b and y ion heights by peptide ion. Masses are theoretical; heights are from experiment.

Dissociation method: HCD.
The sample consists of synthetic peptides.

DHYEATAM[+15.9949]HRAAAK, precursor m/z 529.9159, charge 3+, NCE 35
m/z 127.050 (I=29) <b2++>
m/z 147.113 (I=33) <y1+>
m/z 218.150 (I=7) <y2+>
m/z 253.093 (I=100) <b2+>
m/z 416.156 (I=20) <b3+>
m/z 486.756 (I=13) <y9++>
m/z 522.274 (I=12) <y10++>
m/z 586.796 (I=28) <y11++>
m/z 653.384 (I=9) <y6+>
m/z 668.327 (I=55) <y12++>
m/z 721.318 (I=12) <b13++>

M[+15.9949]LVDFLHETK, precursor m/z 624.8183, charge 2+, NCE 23
m/z 147.113 (I=7) <y1+>
m/z 248.160 (I=28) <y2+>
m/z 261.127 (I=65) <b2+>
m/z 360.195 (I=62) <b3+>
m/z 377.203 (I=17) <y3+>
m/z 475.222 (I=17) <b4+>
m/z 494.759 (I=11) <y8++>
m/z 514.262 (I=28) <y4+>
m/z 551.301 (I=2) <y9++>
m/z 551.766 (I=4) <b9++>
m/z 622.291 (I=8) <b5+>
m/z 627.346 (I=15) <y5+>
m/z 735.375 (I=9) <b6+>
m/z 774.414 (I=26) <y6+>
m/z 872.433 (I=13) <b7+>
m/z 889.441 (I=94) <y7+>
m/z 988.510 (I=100) <y8+>
m/z 1001.476 (I=24) <b8+>
m/z 1101.594 (I=8) <y9+>
m/z 1102.524 (I=10) <b9+>

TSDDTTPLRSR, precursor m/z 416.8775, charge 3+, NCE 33
m/z 175.119 (I=15) <y1+>
m/z 189.087 (I=13) <b2+>
m/z 314.698 (I=23) <y5++>
m/z 365.222 (I=7) <y6++>
m/z 415.746 (I=81) <y7++>
m/z 473.259 (I=73) <y8++>
m/z 530.773 (I=100) <y9++>
m/z 574.289 (I=78) <y10++>
m/z 628.389 (I=13) <y5+>

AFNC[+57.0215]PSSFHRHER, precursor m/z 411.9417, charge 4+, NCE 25
m/z 175.119 (I=3) <y1+>
m/z 219.113 (I=6) <b2+>
m/z 221.114 (I=1) <y3++>
m/z 245.465 (I=1) <y5+++>
m/z 294.488 (I=1) <y6+++>
m/z 299.164 (I=1) <y4++>
m/z 304.162 (I=1) <y2+>
m/z 323.499 (I=1) <y7+++>
m/z 333.156 (I=1) <b3+>
m/z 352.509 (I=1) <y8+++>
m/z 367.694 (I=3) <y5++>
m/z 384.860 (I=10) <y9+++>
m/z 402.182 (I=1) <b10+++>
m/z 438.204 (I=11) <y10+++>
m/z 441.220 (I=5) <y3+>
m/z 441.228 (I=5) <y6++>
m/z 476.218 (I=4) <y11+++>
m/z 484.744 (I=15) <y7++>
m/z 493.186 (I=1) <b4+>
m/z 525.241 (I=2) <y12+++>
m/z 528.260 (I=16) <y8++>
m/z 576.786 (I=100) <y9++>
m/z 656.802 (I=11) <y10++>
m/z 713.823 (I=3) <y11++>
m/z 734.380 (I=1) <y5+>

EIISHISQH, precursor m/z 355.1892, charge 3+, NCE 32
m/z 156.077 (I=100) <y1+>
m/z 284.135 (I=5) <y2+>
m/z 311.159 (I=23) <y5++>
m/z 347.200 (I=5) <b6++>
m/z 354.675 (I=19) <y6++>
m/z 371.167 (I=23) <y3+>
m/z 484.251 (I=24) <y4+>
m/z 621.310 (I=5) <y5+>
m/z 708.342 (I=5) <y6+>

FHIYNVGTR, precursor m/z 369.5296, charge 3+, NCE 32
m/z 175.119 (I=39) <y1+>
m/z 276.167 (I=20) <y2+>
m/z 285.135 (I=85) <b2+>
m/z 333.188 (I=100) <y3+>
m/z 398.219 (I=57) <b3+>
m/z 432.257 (I=14) <y4+>
m/z 561.282 (I=9) <b4+>
m/z 675.325 (I=8) <b5+>

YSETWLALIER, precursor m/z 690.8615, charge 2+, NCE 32
m/z 175.119 (I=25) <y1+>
m/z 251.103 (I=28) <b2+>
m/z 304.162 (I=15) <y2+>
m/z 380.145 (I=6) <b3+>
m/z 417.246 (I=23) <y3+>
m/z 450.769 (I=1) <y7++>
m/z 481.193 (I=9) <b4+>
m/z 530.330 (I=35) <y4+>
m/z 601.367 (I=100) <y5+>
m/z 667.272 (I=1) <b5+>
m/z 714.451 (I=99) <y6+>
m/z 780.356 (I=1) <b6+>
m/z 851.393 (I=1) <b7+>
m/z 900.530 (I=70) <y7+>
m/z 1001.578 (I=48) <y8+>
m/z 1130.620 (I=27) <y9+>
m/z 1217.652 (I=22) <y10+>

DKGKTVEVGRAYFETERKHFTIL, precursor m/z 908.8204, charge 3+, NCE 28
m/z 244.129 (I=32) <b2+>
m/z 245.186 (I=17) <y2+>
m/z 301.151 (I=23) <b3+>
m/z 429.240 (I=39) <b8++>
m/z 429.246 (I=39) <b4+>
m/z 530.293 (I=13) <b5+>
m/z 629.362 (I=14) <b6+>
m/z 630.361 (I=16) <y5+>
m/z 652.852 (I=6) <b12++>
m/z 934.494 (I=15) <y15++>
m/z 984.003 (I=42) <b17++>
m/z 984.029 (I=42) <y16++>
m/z 1048.050 (I=20) <b18++>
m/z 1048.550 (I=53) <y17++>
m/z 1098.084 (I=36) <y18++>
m/z 1116.580 (I=19) <b19++>
m/z 1148.608 (I=100) <y19++>
m/z 1212.655 (I=19) <y20++>
m/z 1241.166 (I=77) <y21++>

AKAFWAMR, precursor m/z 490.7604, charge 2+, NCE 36
m/z 175.119 (I=34) <y1+>
m/z 200.139 (I=17) <b2+>
m/z 271.176 (I=9) <b3+>
m/z 306.159 (I=6) <y2+>
m/z 377.197 (I=13) <y3+>
m/z 418.245 (I=2) <b4+>
m/z 455.242 (I=4) <y7++>
m/z 563.276 (I=28) <y4+>
m/z 604.324 (I=1) <b5+>
m/z 710.344 (I=47) <y5+>
m/z 781.381 (I=100) <y6+>

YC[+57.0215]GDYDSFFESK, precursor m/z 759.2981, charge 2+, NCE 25
m/z 147.113 (I=3) <y1+>
m/z 234.145 (I=15) <y2+>
m/z 324.101 (I=61) <b2+>
m/z 363.187 (I=8) <y3+>
m/z 381.123 (I=5) <b3+>
m/z 496.150 (I=14) <b4+>
m/z 510.256 (I=13) <y4+>
m/z 511.727 (I=1) <y8++>
m/z 657.324 (I=6) <y5+>
m/z 659.213 (I=3) <b5+>
m/z 677.766 (I=41) <y11++>
m/z 744.356 (I=15) <y6+>
m/z 774.240 (I=4) <b6+>
m/z 859.383 (I=19) <y7+>
m/z 861.272 (I=1) <b7+>
m/z 1008.340 (I=2) <b8+>
m/z 1022.447 (I=19) <y8+>
m/z 1137.474 (I=9) <y9+>
m/z 1155.409 (I=1) <b9+>
m/z 1194.495 (I=100) <y10+>
m/z 1284.451 (I=2) <b10+>
m/z 1354.526 (I=9) <y11+>
m/z 1371.483 (I=1) <b11+>

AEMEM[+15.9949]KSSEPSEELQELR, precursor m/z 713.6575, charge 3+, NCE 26
m/z 175.119 (I=5) <y1+>
m/z 201.087 (I=28) <b2+>
m/z 273.156 (I=1) <y4++>
m/z 288.203 (I=9) <y2+>
m/z 329.698 (I=3) <y5++>
m/z 332.127 (I=3) <b3+>
m/z 394.219 (I=1) <y6++>
m/z 417.246 (I=10) <y3+>
m/z 461.170 (I=3) <b4+>
m/z 520.207 (I=3) <b9++>
m/z 545.304 (I=24) <y4+>
m/z 550.783 (I=100) <y9++>
m/z 568.734 (I=3) <b10++>
m/z 608.205 (I=4) <b5+>
m/z 612.250 (I=3) <b11++>
m/z 615.304 (I=1) <y10++>
m/z 658.388 (I=22) <y5+>
m/z 676.771 (I=4) <b12++>
m/z 702.336 (I=1) <y12++>
m/z 736.300 (I=11) <b6+>
m/z 741.292 (I=8) <b13++>
m/z 766.384 (I=5) <y13++>
m/z 787.431 (I=23) <y6+>
m/z 797.834 (I=1) <b14++>
m/z 823.332 (I=4) <b7+>
m/z 839.901 (I=8) <y14++>
m/z 861.863 (I=1) <b15++>
m/z 904.423 (I=13) <y15++>
m/z 910.365 (I=5) <b8+>
m/z 916.473 (I=15) <y7+>
m/z 969.943 (I=32) <y16++>
m/z 1003.505 (I=16) <y8+>
m/z 1039.407 (I=42) <b9+>
m/z 1100.558 (I=31) <y9+>
m/z 1229.601 (I=1) <y10+>
m/z 1352.534 (I=1) <b12+>
m/z 1481.577 (I=1) <b13+>

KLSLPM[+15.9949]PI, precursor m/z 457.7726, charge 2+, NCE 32
m/z 132.102 (I=2) <y1+>
m/z 229.155 (I=100) <y2+>
m/z 242.186 (I=3) <b2+>
m/z 270.181 (I=14) <b5++>
m/z 329.218 (I=2) <b3+>
m/z 343.699 (I=5) <b6++>
m/z 376.190 (I=2) <y3+>
m/z 442.302 (I=44) <b4+>
m/z 473.243 (I=4) <y4+>
m/z 539.355 (I=7) <b5+>
m/z 686.391 (I=26) <b6+>